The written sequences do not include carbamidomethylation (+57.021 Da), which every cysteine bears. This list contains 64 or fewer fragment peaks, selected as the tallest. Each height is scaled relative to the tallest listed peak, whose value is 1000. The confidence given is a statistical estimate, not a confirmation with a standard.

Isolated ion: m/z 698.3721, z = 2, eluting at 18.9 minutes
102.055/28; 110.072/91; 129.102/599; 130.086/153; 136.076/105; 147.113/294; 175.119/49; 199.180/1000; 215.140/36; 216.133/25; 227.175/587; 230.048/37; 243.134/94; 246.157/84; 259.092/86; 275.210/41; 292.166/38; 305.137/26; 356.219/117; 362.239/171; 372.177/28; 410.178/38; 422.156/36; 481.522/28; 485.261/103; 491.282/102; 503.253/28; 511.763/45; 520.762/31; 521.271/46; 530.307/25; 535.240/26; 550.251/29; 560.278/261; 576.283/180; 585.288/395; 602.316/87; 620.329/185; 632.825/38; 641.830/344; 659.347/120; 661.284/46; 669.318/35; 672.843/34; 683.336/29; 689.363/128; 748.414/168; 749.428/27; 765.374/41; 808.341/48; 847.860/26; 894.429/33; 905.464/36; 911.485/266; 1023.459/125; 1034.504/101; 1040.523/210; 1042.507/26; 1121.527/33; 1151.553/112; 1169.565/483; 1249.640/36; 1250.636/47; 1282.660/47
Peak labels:
  147.113 y1 +K
  275.210 y2 +K
  362.239 y3 +S
  491.282 y4 +E
  620.329 y5 +E
  748.414 y6 +K
  911.485 y7 +Y
  1040.523 y8 +Q[Deamidated]
  520.762 y8^2
  1169.565 y9 +E
  585.288 y9^2
  1282.660 y10 +L
  641.830 y10^2
  227.175 b2 +LL
  356.219 b3 +E
  485.261 b4 +Q[Deamidated]
  905.464 b7 +YKE
  1034.504 b8 +E
  1121.527 b9 +S
  1249.640 b10 +K
  129.102 y1-H2O
  130.086 y1-NH3
  602.316 y5-H2O
  511.763 y8-H2O^2
  1151.553 y9-H2O
  576.283 y9-H2O^2
  632.825 y10-H2O^2
  199.180 a2
  689.363 precursor-H2O^2
  215.140 LE-CO internal
  216.133 SK internal
  243.134 LE internal
  259.092 EQ[Deamidated] internal
  292.166 YK internal
  372.177 LEQ[Deamidated] internal
  422.156 EQ[Deamidated]Y internal
  535.240 LEQ[Deamidated]Y internal
  550.251 EQ[Deamidated]YK internal
  102.055 E immonium
  136.076 Y immonium
  1250.636 b10 M+1
Sequence: LLEQ[Deamidated]YKEESKK - secure, 99%
Chemical formula: C62H102N14O22
Monoisotopic mass: 1394.7293 Da
Bonds covered: 10 of 10
Protein match: Heterogeneous nuclear ribonucleoprotein U (HNRNPU, Q00839)
Protein's organism: Homo sapiens
Measured neutral mass: 1394.730 Da
Order taken from the database: none

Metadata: The sample originates from Homo sapiens. Sample details: method: label-free. Enzyme: trypsin. Fragmentation method: HCD.